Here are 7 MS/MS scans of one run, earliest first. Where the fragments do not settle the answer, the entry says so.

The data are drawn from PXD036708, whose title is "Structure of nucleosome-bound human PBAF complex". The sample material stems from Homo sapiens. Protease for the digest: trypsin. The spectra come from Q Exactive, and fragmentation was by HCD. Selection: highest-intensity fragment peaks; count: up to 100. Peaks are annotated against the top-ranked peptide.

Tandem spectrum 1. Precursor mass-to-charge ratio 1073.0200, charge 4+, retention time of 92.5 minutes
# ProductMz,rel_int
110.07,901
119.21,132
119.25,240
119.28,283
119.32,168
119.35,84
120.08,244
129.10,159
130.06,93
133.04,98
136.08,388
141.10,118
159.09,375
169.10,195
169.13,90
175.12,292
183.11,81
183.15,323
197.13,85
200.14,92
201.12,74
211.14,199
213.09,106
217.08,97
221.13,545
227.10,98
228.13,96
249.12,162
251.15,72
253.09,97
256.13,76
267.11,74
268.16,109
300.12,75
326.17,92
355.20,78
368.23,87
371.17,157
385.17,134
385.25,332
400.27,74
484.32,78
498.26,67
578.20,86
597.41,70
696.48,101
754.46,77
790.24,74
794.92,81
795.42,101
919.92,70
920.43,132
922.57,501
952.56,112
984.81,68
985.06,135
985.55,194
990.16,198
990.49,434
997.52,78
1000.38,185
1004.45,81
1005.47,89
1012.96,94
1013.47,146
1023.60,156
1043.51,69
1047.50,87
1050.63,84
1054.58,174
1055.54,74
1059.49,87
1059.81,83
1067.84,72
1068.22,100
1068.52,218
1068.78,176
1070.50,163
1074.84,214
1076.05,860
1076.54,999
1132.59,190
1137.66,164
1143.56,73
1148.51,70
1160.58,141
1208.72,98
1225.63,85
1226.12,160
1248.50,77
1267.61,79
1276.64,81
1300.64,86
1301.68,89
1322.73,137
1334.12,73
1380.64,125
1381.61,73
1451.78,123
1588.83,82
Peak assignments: 400.27 y3, 754.46 y6, 952.56 y8, 1023.60 y9, 1076.05 y20++, 1132.59 y21++, 1225.63 y22++, 1043.51 y28+++, 228.13 b2, 997.52 b8, 1160.58 b9, 919.92 b15++, 1012.96 b16++, 129.10 y1-H2O, 1143.56 b9-NH3, 1004.45 b16-NH3++, 200.14 a2, 1068.52 parent-NH3++++, 256.13 PAS internal, 300.12 PDS internal, 385.17 PASE internal, 498.26 PASEI internal, 578.20 PDSYD internal, 110.07 H immonium, 136.08 Y immonium, 159.09 W immonium, 1013.47 b16++ M+1, 1068.78 parent-NH3++++ M+1
Possible identities: {"QVLLHWGYYPDSYDTWIPASEIEASVEDAPTPEKPRK selected as M+1": "fairly high, 90%"}

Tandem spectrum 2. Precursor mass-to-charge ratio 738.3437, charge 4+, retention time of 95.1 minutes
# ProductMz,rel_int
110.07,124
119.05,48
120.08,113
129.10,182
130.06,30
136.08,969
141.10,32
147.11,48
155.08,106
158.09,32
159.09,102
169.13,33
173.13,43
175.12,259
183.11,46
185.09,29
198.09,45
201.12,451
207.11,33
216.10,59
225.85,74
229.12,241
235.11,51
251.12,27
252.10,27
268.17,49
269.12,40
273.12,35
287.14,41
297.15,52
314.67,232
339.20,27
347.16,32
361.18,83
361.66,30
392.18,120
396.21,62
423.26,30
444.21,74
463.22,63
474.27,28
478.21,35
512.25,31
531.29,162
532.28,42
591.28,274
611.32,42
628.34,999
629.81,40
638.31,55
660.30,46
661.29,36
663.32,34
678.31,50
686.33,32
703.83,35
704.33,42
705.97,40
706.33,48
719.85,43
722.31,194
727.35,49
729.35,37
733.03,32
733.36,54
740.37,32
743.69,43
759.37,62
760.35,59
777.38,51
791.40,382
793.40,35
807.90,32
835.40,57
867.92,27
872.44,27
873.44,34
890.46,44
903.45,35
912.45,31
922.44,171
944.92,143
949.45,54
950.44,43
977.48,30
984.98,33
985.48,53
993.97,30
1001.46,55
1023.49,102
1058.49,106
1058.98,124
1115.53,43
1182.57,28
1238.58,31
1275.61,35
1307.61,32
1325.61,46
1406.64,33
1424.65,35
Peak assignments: 147.11 y1, 444.21 y4, 591.28 y5, 722.31 y6, 361.66 y6++, 835.40 y7, 949.45 y8, 686.33 b11++, 944.92 b15++, 1001.46 b16++, 1058.49 b17++, 743.69 b18+++, 129.10 y1-H2O, 201.12 y2-NH3, 297.15 y3-H2O, 287.14 y5-H2O++, 660.30 y11-H2O++, 339.20 b3-NH3, 759.37 b6-NH3, 110.07 H immonium, 120.08 F immonium, 136.08 Y immonium
Possible identities: {"LKNQEYETLDHLEC[Carbamidomethyl]DLNLMFEN[Ammonia-loss]AK": "very low, 35%"}

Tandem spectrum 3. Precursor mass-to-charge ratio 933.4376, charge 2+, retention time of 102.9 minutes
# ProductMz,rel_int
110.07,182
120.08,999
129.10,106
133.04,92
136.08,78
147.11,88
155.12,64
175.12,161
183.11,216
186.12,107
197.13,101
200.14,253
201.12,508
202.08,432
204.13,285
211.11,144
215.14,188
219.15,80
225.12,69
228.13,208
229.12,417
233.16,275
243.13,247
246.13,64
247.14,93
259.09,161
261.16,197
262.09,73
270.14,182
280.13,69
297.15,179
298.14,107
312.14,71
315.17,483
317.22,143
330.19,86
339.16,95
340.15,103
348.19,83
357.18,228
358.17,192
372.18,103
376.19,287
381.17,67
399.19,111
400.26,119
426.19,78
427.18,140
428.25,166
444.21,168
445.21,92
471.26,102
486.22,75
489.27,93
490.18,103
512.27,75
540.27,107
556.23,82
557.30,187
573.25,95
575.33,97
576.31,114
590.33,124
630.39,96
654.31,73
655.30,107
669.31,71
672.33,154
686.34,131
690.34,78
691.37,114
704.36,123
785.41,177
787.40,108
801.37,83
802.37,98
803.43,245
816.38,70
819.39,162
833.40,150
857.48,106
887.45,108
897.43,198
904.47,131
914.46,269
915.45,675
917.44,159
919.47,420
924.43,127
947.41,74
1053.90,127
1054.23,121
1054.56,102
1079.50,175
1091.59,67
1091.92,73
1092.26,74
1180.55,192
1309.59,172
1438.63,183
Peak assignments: 147.11 y1, 204.13 y2, 317.22 y3, 590.33 y5, 691.37 y6, 919.47 y8, 1079.50 y9, 1180.55 y10, 1309.59 y11, 655.30 y11++, 1438.63 y12, 201.12 b2, 315.17 b3, 428.25 b4, 557.30 b5, 686.34 b6, 947.41 b8, 129.10 y1-H2O, 186.12 y2-H2O, 183.11 b2-H2O, 297.15 b3-H2O, 298.14 b3-NH3, 540.27 b5-NH3, 669.31 b6-NH3, 400.26 a4, 924.43 parent-H2O++, 339.16 NLE-H2O internal, 357.18 NLE internal, 372.18 LEE internal, 444.21 SNLE internal, 486.22 NLEE internal, 490.18 TC[Carbamidomethyl]PM internal, 133.04 C(cam) immonium
Possible identities: {"LSNLEETC[Carbamidomethyl]PMTC[Carbamidomethyl]ILGK": "high, 99%"}

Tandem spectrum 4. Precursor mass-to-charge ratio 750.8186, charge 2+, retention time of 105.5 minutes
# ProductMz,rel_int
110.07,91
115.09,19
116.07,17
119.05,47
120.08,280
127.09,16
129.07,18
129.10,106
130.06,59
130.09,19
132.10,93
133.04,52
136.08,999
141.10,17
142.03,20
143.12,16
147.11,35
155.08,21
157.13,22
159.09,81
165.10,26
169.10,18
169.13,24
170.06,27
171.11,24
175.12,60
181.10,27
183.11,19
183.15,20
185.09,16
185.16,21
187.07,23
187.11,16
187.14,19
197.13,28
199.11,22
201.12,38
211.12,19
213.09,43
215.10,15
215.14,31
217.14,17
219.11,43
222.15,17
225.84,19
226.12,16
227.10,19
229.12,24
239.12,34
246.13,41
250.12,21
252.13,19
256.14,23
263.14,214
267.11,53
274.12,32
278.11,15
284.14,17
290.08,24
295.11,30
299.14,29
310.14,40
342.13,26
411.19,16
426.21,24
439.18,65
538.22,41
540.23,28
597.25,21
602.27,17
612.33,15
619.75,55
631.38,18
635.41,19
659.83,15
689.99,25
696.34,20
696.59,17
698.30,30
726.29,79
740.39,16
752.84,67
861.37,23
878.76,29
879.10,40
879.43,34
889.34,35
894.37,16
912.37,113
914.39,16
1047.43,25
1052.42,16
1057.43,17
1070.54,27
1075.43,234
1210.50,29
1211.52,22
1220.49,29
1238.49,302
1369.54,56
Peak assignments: 132.10 y1, 263.14 y2, 426.21 y3, 284.14 b2, 912.37 b8, 1075.43 b9, 1238.49 b10, 1369.54 b11, 1057.43 b9-H2O, 1220.49 b10-H2O, 256.14 a2, 1210.50 a10, 185.09 PD-CO internal, 187.07 GE internal, 213.09 PD internal, 267.11 YM-CO internal, 295.11 YM internal, 310.14 PPD internal, 342.13 PDE internal, 439.18 PPDE internal, 540.23 PPDET internal, 597.25 PPDETG internal, 136.08 Y immonium, 159.09 W immonium
Possible identities: {"WPPDETGEYYML": "medium, 65%"}

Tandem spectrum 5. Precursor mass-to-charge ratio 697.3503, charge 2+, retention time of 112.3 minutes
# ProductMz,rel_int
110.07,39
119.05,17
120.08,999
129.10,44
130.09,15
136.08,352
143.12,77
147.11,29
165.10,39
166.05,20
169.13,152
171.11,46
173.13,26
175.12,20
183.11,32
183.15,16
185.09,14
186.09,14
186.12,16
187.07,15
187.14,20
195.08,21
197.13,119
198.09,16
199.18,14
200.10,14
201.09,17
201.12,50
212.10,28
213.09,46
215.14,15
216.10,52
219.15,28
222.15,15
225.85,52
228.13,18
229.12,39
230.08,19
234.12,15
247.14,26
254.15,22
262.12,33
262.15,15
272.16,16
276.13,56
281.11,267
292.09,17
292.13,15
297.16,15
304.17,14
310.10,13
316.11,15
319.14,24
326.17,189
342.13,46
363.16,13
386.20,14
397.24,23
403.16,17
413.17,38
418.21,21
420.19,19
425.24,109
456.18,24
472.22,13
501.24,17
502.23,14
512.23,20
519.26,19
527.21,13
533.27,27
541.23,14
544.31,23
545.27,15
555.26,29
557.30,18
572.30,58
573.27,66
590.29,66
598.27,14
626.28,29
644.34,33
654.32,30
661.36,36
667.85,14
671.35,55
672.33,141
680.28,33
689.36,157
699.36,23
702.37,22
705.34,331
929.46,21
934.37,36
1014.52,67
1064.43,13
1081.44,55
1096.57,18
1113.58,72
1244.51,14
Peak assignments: 281.11 y2, 705.34 y6, 171.11 b2, 272.16 b3, 386.20 b4, 533.27 b5, 590.29 b6, 689.36 b7, 1014.52 b10, 1113.58 b11, 254.15 b3-H2O, 573.27 b6-NH3, 671.35 b7-H2O, 672.33 b7-NH3, 1096.57 b11-NH3, 143.12 a2, 661.36 a7, 169.13 VP-CO internal, 173.13 VT-CO internal, 183.11 VT-H2O internal, 197.13 VP internal, 198.09 TN-H2O internal, 201.12 VT internal, 216.10 TN internal, 219.15 VF-CO internal, 229.12 VE internal, 234.12 NF-CO internal, 247.14 VF internal, 262.12 NF internal, 304.17 FGV internal, 319.14 NFG internal, 326.17 PVE internal, 363.16 TNF internal, 418.21 NFGV internal, 420.19 TNFG internal, 425.24 VPVE internal, 120.08 F immonium
Possible identities: {"AVTNFGVPVEVFD": "high, 99%"}

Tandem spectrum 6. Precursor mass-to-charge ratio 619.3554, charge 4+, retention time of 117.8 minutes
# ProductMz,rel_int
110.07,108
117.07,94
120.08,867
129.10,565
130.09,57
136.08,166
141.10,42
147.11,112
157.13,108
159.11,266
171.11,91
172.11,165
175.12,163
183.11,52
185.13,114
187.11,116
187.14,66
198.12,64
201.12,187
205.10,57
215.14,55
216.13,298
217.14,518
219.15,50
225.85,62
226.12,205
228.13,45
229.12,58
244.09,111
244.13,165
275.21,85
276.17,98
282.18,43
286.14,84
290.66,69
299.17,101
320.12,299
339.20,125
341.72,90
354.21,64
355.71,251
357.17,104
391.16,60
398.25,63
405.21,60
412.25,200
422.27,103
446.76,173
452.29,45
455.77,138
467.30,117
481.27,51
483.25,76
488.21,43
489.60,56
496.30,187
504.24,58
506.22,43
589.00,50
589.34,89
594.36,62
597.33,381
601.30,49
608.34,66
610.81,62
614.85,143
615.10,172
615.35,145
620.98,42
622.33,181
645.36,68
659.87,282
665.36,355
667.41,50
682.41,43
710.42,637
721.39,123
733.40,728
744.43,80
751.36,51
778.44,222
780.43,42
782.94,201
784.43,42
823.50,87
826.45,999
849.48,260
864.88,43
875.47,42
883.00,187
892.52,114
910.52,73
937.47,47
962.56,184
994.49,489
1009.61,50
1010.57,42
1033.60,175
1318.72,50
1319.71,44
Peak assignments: 147.11 y1, 275.21 y2, 422.27 y3, 608.34 y5, 665.36 y6, 778.44 y7, 849.48 y8, 962.56 y9, 1033.60 y10, 1318.72 y13, 659.87 y13++, 733.40 y14++, 782.94 y15++, 826.45 y16++, 883.00 y17++, 589.00 y17+++, 744.43 y21+++, 244.13 b2, 597.33 b5, 299.17 b5++, 710.42 b6, 355.71 b6++, 823.50 b7, 412.25 b7++, 910.52 b8, 455.77 b8++, 1009.61 b9, 129.10 y1-H2O, 130.09 y1-NH3, 226.12 b2-H2O, 354.21 b3-H2O, 290.66 b5-NH3++, 892.52 b8-H2O, 446.76 b8-H2O++, 496.30 b9-H2O++, 117.07 a1, 216.13 a2, 614.85 parent-H2O++++, 615.10 parent-NH3++++, 157.13 IA-CO internal, 159.11 SV-CO internal, 171.11 IG internal, 183.11 LS-H2O internal, 185.13 IA internal, 187.11 SV internal, 201.12 LS internal, 205.10 FG internal, 228.13 IGG internal, 229.12 DI internal, 244.09 GGE internal, 276.17 FK internal, 286.14 GDI internal, 320.12 FGD internal, 339.20 PQI internal, 357.17 GDIA internal, 391.16 GGEF internal, 405.21 EFK internal, 452.29 PQIL internal, 467.30 KPQI internal, 120.08 F immonium, 589.34 y17+++ M+1, 615.35 parent-NH3++++ M+1
Possible identities: {"[Carbamidomethyl]-SVKPQILSVFGDIALAIGGEFKK": "low, 40%", "SVK[Carbamidomethyl]PQILSVFGDIALAIGGEFKK": "very low, 15%"}
Too few site-determining ions to place the modification firmly.

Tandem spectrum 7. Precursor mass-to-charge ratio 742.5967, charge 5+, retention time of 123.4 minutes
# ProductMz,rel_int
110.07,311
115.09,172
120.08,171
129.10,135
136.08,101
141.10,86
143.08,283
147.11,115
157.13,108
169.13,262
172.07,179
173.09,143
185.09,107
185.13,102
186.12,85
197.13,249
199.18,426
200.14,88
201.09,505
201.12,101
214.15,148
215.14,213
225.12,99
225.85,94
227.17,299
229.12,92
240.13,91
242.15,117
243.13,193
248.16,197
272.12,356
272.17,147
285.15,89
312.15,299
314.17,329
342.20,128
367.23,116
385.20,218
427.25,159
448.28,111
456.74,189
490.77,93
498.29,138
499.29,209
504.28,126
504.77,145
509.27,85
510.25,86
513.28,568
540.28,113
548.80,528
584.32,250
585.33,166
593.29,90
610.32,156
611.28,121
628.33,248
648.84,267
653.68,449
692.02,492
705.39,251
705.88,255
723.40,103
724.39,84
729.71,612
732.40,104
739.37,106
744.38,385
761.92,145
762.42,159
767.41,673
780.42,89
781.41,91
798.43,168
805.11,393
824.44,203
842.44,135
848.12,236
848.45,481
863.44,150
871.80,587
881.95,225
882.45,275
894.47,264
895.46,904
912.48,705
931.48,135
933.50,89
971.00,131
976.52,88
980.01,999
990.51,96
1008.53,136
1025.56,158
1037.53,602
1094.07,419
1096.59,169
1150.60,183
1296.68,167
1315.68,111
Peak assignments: 147.11 y1, 248.16 y2, 585.33 y5, 732.40 y6, 863.44 y7, 976.52 y8, 1315.68 y11, 824.44 y13++, 881.95 y14++, 931.48 y15++, 980.01 y16++, 653.68 y16+++, 1037.53 y17++, 692.02 y17+++, 1094.07 y18++, 729.71 y18+++, 1150.60 y19++, 767.41 y19+++, 805.11 y20+++, 848.12 y21+++, 871.80 y22+++, 242.15 b2, 628.33 b6, 798.43 b8, 912.48 b9, 1025.56 b10, 1096.59 b11, 1296.68 b13, 129.10 y1-H2O, 971.00 y16-H2O++, 225.12 b2-NH3, 509.27 b5-H2O, 510.25 b5-NH3, 610.32 b6-H2O, 723.40 b7-H2O, 780.42 b8-H2O, 781.41 b8-NH3, 894.47 b9-H2O, 895.46 b9-NH3, 1008.53 b10-NH3, 214.15 a2, 115.09 AA-CO internal, 143.08 AA internal, 157.13 IA-CO internal, 169.13 PV-CO internal, 172.07 GN internal, 173.09 AE-CO internal, 185.13 IA internal, 197.13 PV internal, 199.18 LL-CO internal, 201.09 AE internal, 201.12 TV internal, 215.14 TL internal, 227.17 LL internal, 229.12 LD internal, 243.13 EL internal, 272.12 AAE internal, 285.15 LGN internal, 312.15 DPV internal, 314.17 AEL internal, 342.20 LLD internal, 385.20 IAAE internal, 110.07 H immonium, 120.08 F immonium, 848.45 y21+++ M+1, 882.45 y14++ M+1
Possible identities: {"QLGLDTLGNIAAELLLDPVDFK[Carbamidomethyl]TTHLMFHTVTK": "medium, 65%", "QLGLDTLGNIAAELLLDPVDFKTTH[Carbamidomethyl]LMFHTVTK": "very low, 5%"}
Too few site-determining ions to place the modification firmly.